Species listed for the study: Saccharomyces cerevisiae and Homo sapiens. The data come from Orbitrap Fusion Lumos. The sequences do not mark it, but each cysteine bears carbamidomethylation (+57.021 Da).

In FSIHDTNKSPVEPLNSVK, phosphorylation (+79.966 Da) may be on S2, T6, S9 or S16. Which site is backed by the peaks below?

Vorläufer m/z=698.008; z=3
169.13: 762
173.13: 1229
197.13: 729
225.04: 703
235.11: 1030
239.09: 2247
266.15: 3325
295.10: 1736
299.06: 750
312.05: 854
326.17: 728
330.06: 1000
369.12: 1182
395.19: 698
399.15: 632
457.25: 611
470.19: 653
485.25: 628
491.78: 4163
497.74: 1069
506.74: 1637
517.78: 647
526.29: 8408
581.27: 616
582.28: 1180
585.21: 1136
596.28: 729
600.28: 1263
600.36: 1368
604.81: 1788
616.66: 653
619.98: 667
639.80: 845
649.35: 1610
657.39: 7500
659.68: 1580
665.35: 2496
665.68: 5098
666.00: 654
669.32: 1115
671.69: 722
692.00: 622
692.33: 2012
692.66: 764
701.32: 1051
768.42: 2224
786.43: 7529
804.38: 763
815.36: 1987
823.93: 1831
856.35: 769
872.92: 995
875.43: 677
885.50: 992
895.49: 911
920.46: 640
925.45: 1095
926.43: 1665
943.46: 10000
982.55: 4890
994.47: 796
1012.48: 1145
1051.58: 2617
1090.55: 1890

Site: S9. Peptide: FSIHDTNKS[+79.9663]PVEPLNSVK. Ion(s) b6 at 701.32, b7 at 815.36 and b8 at 943.46: match for S9, no match for T6. Ion evidence (b5 at 600.28, b7 at 815.36 and b8 at 943.46) fits S9, not S2. The observation of y6 at 657.39, y7 at 786.43 and y9 at 982.55 is consistent with S9 and inconsistent with S16.

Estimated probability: 0.99
Annotated peaks: 169.13 is int(PV-CO) | 197.13 is int(PV) | 235.11 is b2 | 326.17 is int(PVE) | 457.25 is a4 | 485.25 is b4 | 491.78 is y9++ | 506.74 is b9-H3PO4++ | 526.29 is y10-H3PO4++ | 582.28 is y15+++ | 600.28 is b5 | 604.81 is b11-H3PO4++ | 619.98 is y16+++ | 657.39 is y6 | 665.35 is precursor-H3PO4+++ | 665.68 is precursor-H3PO4+++ isotope | 669.32 is b12-H3PO4++ | 692.00 is precursor-H2O+++ | 692.33 is precursor-NH3+++ | 692.66 is precursor-NH3+++ isotope | 701.32 is b6 | 768.42 is y7-H2O | 786.43 is y7 | 804.38 is y14++ | 815.36 is b7 | 823.93 is y15-H3PO4++ | 872.92 is y15++ | 885.50 is y8 | 920.46 is y16-H2O++ | 925.45 is b8-H2O | 926.43 is b8-NH3 | 943.46 is b8 | 982.55 is y9 | 1012.48 is b9-H3PO4 | 1051.58 is y10-H3PO4